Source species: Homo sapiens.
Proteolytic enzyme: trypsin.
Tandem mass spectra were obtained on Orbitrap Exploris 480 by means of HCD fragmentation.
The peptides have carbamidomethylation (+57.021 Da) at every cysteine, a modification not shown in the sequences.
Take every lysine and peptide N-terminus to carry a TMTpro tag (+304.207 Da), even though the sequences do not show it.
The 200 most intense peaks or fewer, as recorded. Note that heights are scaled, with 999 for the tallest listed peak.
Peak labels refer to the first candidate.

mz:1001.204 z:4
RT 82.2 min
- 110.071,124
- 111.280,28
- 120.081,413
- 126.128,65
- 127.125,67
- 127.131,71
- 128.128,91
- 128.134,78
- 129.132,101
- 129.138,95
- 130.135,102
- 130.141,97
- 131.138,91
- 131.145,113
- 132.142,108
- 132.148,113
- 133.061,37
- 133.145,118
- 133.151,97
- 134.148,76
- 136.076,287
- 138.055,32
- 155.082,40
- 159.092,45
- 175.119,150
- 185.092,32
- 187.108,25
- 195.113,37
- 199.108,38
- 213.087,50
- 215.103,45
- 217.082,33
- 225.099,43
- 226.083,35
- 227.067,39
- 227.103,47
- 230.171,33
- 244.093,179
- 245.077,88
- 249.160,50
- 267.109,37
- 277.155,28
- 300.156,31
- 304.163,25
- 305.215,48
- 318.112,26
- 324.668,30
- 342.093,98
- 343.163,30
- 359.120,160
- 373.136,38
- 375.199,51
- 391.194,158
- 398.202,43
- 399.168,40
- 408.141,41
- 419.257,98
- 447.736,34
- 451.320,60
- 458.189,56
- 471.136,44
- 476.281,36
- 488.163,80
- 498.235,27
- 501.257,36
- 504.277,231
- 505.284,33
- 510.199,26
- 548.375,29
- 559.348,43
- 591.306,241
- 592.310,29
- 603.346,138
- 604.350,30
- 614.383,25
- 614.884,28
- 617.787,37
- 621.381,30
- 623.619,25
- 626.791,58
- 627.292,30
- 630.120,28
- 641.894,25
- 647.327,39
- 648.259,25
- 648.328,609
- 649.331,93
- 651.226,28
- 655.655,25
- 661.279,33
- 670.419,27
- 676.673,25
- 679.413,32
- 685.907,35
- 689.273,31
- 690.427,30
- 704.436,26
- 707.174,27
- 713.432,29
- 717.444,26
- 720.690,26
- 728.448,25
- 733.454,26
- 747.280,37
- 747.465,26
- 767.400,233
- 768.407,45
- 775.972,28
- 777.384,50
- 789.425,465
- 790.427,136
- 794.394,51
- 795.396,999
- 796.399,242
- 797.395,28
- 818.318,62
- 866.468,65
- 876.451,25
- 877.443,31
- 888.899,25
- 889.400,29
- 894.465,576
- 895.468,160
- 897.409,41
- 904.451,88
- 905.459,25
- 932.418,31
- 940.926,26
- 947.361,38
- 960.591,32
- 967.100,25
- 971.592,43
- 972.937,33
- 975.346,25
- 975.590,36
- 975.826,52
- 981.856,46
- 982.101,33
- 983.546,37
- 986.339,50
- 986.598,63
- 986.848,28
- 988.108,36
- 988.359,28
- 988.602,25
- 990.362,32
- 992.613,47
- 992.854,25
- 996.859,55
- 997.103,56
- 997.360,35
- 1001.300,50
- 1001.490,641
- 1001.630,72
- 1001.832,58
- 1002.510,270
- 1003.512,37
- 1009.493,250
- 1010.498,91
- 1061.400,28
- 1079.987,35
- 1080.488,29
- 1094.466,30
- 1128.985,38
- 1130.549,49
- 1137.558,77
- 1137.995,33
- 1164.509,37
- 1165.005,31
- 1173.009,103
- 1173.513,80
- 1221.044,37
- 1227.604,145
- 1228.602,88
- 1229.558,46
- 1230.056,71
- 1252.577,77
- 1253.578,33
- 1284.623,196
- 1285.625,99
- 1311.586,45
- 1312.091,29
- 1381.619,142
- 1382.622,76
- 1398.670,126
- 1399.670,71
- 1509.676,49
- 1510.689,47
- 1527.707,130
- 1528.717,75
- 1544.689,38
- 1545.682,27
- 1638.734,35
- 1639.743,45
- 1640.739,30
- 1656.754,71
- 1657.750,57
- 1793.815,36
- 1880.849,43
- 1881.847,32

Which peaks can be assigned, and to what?
175.119 [y1 +R], 304.163 [y2 +E], 391.194 [y3 +S], 504.277 [y4 +L], 603.346 [y5 +V], 789.425 [y6 +W], 904.451 [y7 +D], 501.257 [y8^2 +P], 1130.549 [y9 +E], 1227.604 [y10 +P], 1284.623 [y11 +G], 1398.670 [y12 +N], 1527.707 [y13 +E], 1656.754 [y14 +E], 1793.815 [y15 +H], 897.409 [y15^2], 1880.849 [y16 +S], 940.926 [y16^2], 1079.987 [y18^2 +MF], 1173.009 [y20^2 +AD], 1229.558 [y21^2 +I], 419.257 [b1 +N], 476.281 [b2 +G], 591.306 [b3 +D], 648.328 [b4 +G], 795.396 [b5 +F], 894.465 [b6 +V], 1009.493 [b7 +D], 1137.558 [b8 +Q], 1252.577 [b9 +D], 1381.619 [b10 +E], 1544.689 [b11 +Y], 1638.734 [y14-H2O], 888.899 [y15-NH3^2], 932.418 [y16-NH3^2], 1128.985 [y19-NH3^2], 1221.044 [y21-NH3^2], 777.384 [b5-H2O], 876.451 [b6-H2O], 877.443 [b6-NH3], 1164.509 [b18-H2O^2], 767.400 [a5], 866.468 [a6], 155.082 [int. GP], 185.092 [int. PD-CO], 187.108 [int. VD-CO], 199.108 [int. PE-CO], 213.087 [int. PD], 215.103 [int. VD], 217.082 [int. SE], 225.099 [int. SH], 227.067 [int. DE-H2O], 227.103 [int. PE], 244.093 [int. DQ], 245.077 [int. DE], 249.160 [int. YI-CO], 267.109 [int. HE], 277.155 [int. YI], 300.156 [int. IAD], 318.112 [int. ADM], 343.163 [int. VDQ], 359.120 [int. DQD], 373.136 [int. QDE], 399.168 [int. PDW], 408.141 [int. DEY], 458.189 [int. VDQD], 488.163 [int. DQDE], 498.235 [int. PDWV], 110.071 [imm(H)], 120.081 [imm(F)], 136.076 [imm(Y)], 159.092 [imm(W)], 305.215 [cleaved tag], 126.128 [reporter ion], 127.125 [reporter ion], 127.131 [reporter ion], 128.128 [reporter ion], 128.134 [reporter ion], 129.132 [reporter ion], 129.138 [reporter ion], 130.135 [reporter ion], 130.141 [reporter ion], 131.138 [reporter ion], 131.145 [reporter ion], 132.142 [reporter ion], 132.148 [reporter ion], 133.145 [reporter ion], 133.151 [reporter ion], 134.148 [reporter ion], 505.284 [y4 isotope], 592.310 [b3 isotope], 604.350 [y5 isotope], 649.331 [b4 isotope], 768.407 [a5 isotope], 790.427 [y6 isotope], 796.399 [b5 isotope], 889.400 [y15-NH3^2 isotope], 895.468 [b6 isotope], 905.459 [y7 isotope], 1010.498 [b7 isotope], 1080.488 [y18^2 isotope], 1165.005 [b18-H2O^2 isotope], 1173.513 [y20^2 isotope], 1228.602 [y10 isotope], 1230.056 [y21^2 isotope], 1253.578 [b9 isotope], 1285.625 [y11 isotope], 1382.622 [b10 isotope], 1399.670 [y12 isotope], 1528.717 [y13 isotope], 1545.682 [b11 isotope], 1639.743 [y14-H2O isotope], 1640.739 [y14-H2O 2nd isotope], 1657.750 [y14 isotope], 1881.847 [y16 isotope]

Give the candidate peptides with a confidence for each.
NGDGFVDQDEYIADMFSHEENGPEPDWVLSER (0.90)

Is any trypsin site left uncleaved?
None.

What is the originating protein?
Reticulocalbin-1 (RCN1, Q15293), residues 218 to 249.

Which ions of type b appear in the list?
b1, b2, b3, b4, b5, b6, b7, b8, b9, b10 and b11.

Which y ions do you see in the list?
y1, y2, y3, y4, y5, y6, y7, y8, y9, y10, y11, y12, y13, y14, y15, y16, y18, y20 and y21.